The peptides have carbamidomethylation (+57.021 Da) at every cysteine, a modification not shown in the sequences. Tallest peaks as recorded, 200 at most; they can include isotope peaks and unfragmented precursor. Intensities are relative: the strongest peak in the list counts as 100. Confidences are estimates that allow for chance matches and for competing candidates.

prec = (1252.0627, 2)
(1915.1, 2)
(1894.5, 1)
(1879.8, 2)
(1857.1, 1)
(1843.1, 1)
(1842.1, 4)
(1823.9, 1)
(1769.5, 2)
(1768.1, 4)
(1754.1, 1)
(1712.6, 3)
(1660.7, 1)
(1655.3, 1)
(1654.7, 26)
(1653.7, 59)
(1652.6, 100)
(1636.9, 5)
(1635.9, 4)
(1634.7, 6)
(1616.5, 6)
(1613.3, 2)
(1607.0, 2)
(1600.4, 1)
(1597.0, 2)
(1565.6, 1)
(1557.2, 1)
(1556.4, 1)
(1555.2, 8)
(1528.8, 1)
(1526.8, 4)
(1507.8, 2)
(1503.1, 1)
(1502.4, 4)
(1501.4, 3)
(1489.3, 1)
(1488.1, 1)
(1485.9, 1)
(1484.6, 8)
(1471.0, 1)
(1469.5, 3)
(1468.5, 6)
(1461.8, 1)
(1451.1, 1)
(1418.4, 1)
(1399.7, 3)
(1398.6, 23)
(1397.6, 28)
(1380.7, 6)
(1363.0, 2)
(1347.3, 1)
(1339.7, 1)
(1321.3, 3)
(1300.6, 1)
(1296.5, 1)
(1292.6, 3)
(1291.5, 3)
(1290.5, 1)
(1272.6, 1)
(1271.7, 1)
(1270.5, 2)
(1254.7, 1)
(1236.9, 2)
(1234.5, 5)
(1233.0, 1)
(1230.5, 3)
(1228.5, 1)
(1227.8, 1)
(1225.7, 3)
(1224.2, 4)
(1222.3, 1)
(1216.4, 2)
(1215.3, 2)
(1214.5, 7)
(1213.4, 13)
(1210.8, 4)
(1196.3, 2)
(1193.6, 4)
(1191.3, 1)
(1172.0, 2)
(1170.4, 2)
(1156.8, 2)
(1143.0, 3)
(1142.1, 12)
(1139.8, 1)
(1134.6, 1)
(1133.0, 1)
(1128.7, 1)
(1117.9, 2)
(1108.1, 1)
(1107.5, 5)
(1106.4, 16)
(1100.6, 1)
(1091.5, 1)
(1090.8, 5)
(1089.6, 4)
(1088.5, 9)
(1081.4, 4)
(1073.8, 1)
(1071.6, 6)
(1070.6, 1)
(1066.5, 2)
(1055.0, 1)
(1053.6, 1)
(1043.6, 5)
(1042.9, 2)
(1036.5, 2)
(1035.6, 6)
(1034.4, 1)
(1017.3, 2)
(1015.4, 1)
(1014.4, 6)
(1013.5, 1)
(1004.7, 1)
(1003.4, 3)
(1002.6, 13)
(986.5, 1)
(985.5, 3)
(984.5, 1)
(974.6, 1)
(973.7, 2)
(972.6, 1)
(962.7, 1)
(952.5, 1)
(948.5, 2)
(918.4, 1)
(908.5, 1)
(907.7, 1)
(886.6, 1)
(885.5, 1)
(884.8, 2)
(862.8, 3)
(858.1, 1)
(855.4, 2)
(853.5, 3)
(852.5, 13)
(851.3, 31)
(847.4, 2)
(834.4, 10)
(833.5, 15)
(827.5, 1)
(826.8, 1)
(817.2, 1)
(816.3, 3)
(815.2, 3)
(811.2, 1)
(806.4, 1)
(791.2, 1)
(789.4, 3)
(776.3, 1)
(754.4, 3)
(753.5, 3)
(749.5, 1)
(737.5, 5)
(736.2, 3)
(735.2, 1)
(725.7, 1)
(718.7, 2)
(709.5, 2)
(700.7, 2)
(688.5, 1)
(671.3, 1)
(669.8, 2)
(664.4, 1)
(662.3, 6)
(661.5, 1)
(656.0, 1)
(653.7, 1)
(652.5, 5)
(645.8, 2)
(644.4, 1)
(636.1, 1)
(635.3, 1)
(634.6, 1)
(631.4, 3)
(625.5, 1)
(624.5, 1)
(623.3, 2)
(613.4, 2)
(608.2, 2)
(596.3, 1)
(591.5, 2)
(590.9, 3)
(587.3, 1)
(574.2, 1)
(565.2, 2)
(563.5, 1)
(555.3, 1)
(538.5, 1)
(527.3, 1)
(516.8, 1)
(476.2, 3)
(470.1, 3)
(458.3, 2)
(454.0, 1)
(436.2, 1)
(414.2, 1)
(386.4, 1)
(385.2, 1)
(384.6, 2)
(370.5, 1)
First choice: YGPTGPYDPSAPSPNPNEAGSDANK
Estimated probability: 99%
Next best: none
Elemental formula: C107H155N29O41 | Precursor error: +6.9 ppm | Matched intensity: 53% | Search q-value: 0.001 | From protein: C3H1-type domain-containing protein (M408DRAFT_19456, A0A0C2Y0E0) | Location: 262-286 | Organism: Serendipita vermifera | Neutral mass: 2502.111 Da
Labelled peaks: 476.2 b5, 662.3 y7, 736.2 b7, 833.5 b8-H2O, 834.4 b8-H2O isotope, 851.3 b8, 1002.6 y10, 1003.4 y10 isotope, 1014.4 y20^2+, 1088.5 b11-H2O, 1089.6 b11-H2O isotope, 1106.4 b11, 1107.5 b11 isotope, 1142.1 y23^2+, 1196.3 y12-NH3, 1213.4 y12, 1214.5 y12 isotope, 1397.6 y14, 1398.6 y14 isotope, 1468.5 y15, 1469.5 y15 isotope, 1484.6 b15-NH3, 1501.4 b15, 1634.7 y17-H2O, 1652.6 y17, 1653.7 y17 isotope, 1712.6 b17

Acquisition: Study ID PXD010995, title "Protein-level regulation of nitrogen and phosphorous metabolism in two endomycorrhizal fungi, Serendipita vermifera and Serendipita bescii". The sample material stems from Serendipita vermifera MAFF 305830. Sample conditions: method: 2D LC-MS/MS, LTQ Orbitrap. Protein digestion was performed with trypsin. Fragment masses are of low resolution, good to about 0.5 m/z.